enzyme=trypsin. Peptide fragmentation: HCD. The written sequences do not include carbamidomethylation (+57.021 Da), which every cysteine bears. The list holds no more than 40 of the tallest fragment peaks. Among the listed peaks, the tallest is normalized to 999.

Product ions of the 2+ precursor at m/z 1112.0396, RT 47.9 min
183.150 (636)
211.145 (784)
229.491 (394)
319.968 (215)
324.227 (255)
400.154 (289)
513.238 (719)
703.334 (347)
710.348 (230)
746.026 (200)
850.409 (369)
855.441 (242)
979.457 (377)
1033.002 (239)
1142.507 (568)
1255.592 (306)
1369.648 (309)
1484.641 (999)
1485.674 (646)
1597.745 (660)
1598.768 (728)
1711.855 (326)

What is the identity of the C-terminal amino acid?
It is arginine (R).

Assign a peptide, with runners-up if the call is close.
[+42.0106]-MEPIIIDNLYEFGNEEVR
Assignment confidence: very high, 99%

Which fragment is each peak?
* 183.15 = internal-PI-CO
* 211.15 = internal-PI
* 324.23 = internal-PII
* 400.15 = b3
* 513.24 = b4
* 703.33 = y6
* 850.41 = y7
* 979.46 = y8
* 1142.51 = y9
* 1255.59 = y10
* 1369.65 = y11
* 1484.64 = y12
* 1597.75 = y13

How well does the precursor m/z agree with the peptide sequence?
Theoretical m/z 1112.0355; mass error +3.6 ppm.

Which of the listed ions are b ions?
b3 and b4.